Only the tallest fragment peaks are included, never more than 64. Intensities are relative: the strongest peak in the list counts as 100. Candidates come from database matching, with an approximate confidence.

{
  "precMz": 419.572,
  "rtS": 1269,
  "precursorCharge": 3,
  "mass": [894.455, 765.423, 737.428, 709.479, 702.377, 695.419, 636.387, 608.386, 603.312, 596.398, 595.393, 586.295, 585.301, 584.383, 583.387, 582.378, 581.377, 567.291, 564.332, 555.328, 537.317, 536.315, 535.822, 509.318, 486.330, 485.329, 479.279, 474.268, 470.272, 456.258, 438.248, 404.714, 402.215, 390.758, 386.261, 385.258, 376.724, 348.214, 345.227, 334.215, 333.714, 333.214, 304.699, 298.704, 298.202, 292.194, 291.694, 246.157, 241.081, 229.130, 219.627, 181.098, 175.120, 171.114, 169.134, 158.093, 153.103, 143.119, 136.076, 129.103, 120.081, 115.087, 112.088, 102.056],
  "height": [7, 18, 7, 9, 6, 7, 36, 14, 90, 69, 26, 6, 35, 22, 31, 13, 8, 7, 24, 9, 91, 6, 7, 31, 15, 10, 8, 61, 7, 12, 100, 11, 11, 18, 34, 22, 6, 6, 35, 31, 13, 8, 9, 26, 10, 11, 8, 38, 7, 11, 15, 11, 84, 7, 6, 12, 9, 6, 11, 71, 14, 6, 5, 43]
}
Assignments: 175.120 (y1), 246.157 (y2), 345.227 (y3), 474.268 (y4), 603.312 (y5), 702.377 (y6), 479.279 (y8(2+)), 535.822 (y9(2+)), 564.332 (y10(2+)), 456.258 (b4), 555.328 (b5), 158.093 (y1-NH3), 229.130 (y2-NH3), 585.301 (y5-H2O), 470.272 (y8-H2O(2+)), 438.248 (b4-H2O), 219.627 (b4-H2O(2+)), 537.317 (b5-H2O), 636.387 (b6-H2O), 765.423 (b7-H2O), 102.056 (a1), 143.119 (GL-CO internal), 171.114 (GL internal), 112.088 (imm. R-NH3)
Suggested sequence: EGLRVVEEVAR (99%)
Elemental formula: C53H93N17O18
Monoisotopic mass: 1255.6884 Da
Bonds covered: 10 of 10
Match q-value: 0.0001
Residues whose order the peaks leave open: none

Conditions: Sample from Desulfofundulus sp. TPOSR. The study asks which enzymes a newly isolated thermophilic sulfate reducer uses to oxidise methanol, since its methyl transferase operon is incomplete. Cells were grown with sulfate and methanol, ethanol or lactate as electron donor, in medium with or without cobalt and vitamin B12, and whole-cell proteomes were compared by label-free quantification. Protease: trypsin. The measurements used Orbitrap Exploris 480 as the mass spectrometer and HCD for fragmentation.